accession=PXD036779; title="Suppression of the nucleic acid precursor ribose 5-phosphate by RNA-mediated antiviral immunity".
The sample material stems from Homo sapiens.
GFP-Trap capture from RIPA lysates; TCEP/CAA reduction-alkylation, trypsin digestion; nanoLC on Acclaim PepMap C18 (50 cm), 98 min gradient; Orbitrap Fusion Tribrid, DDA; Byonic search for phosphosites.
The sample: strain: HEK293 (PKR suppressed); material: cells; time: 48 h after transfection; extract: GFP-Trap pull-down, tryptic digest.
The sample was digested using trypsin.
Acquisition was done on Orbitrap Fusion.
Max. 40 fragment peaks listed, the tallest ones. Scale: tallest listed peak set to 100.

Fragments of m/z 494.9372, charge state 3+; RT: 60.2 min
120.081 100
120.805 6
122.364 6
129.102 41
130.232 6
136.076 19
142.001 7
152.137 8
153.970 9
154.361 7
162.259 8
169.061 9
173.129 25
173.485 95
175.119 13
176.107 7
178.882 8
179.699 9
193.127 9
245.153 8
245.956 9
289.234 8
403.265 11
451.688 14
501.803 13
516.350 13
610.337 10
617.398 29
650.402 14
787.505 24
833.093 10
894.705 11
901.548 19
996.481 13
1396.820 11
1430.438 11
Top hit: EGFFTNGLTLGAKK (prob. 0.90)
Modifications: none
Share of listed intensity explained: 42%
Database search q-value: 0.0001
From protein: Profilin-2 (PFN2, P35080)
Position in protein: 57-70
Protein's organism: Homo sapiens
Ion assignments:
120.081 100 imm(F)
120.805 6 none
122.364 6 none
129.102 41 y1-H2O+
130.232 6 none
136.076 19 none
142.001 7 none
152.137 8 none
153.970 9 none
154.361 7 none
162.259 8 none
169.061 9 b2-H2O+
173.129 25 none
173.485 95 none
175.119 13 none
176.107 7 none
178.882 8 none
179.699 9 none
193.127 9 none
245.153 8 none
245.956 9 none
289.234 8 none
403.265 11 y4+
451.688 14 none
501.803 13 y10++
516.350 13 y5+
610.337 10 none
617.398 29 y6+
650.402 14 none
787.505 24 y8+
833.093 10 none
894.705 11 none
901.548 19 y9+
996.481 13 none
1396.820 11 none
1430.438 11 none